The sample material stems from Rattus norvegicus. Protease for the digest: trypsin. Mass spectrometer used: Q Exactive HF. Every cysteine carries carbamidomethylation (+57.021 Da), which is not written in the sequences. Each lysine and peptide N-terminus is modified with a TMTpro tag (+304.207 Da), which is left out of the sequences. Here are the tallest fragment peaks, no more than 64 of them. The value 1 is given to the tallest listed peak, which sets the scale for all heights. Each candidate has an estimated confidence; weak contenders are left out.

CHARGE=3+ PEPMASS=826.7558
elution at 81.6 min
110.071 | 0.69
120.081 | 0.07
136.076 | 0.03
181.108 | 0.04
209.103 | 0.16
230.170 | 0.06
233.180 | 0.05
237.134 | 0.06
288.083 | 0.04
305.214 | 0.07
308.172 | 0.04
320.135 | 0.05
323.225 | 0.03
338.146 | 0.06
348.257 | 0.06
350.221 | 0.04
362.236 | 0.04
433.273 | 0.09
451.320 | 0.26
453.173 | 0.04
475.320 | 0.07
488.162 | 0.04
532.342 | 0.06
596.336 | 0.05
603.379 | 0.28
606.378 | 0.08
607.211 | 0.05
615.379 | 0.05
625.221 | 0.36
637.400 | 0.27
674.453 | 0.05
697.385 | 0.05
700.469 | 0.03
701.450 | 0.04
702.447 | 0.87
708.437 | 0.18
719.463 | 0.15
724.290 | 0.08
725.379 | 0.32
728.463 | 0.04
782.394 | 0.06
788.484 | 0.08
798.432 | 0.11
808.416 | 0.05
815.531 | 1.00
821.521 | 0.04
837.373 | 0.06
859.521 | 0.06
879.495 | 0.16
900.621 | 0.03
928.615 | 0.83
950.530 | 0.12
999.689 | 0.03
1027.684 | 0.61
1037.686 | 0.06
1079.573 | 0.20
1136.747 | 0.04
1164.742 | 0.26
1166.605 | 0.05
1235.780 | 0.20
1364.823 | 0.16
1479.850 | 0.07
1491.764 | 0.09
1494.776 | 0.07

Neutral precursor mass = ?
Result 2477.246 Da; calc: (m/z − 1.00728) × 3.

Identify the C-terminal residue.
Lysine [K].

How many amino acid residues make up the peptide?
16 residues long.

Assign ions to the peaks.
- y1+ +K, 451.32
- y2+ +W, 637.40
- y3+ +A, 708.44
- y4+ +L, 821.52
- b3+ +TIS, 606.38
- b4+ +L, 719.46
- b5+ +C, 879.50
- b6+ +A, 950.53
- b7+ +E, 1079.57
- b8+ +S, 1166.61
- b4-H2O+, 701.45
- tag ion, 305.21

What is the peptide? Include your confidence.
TISLCAESTDDCLAWK
P(correct): 99%
Could also be: none in contention

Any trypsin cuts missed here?
No missed sites.

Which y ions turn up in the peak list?
y1, y2, y3 and y4.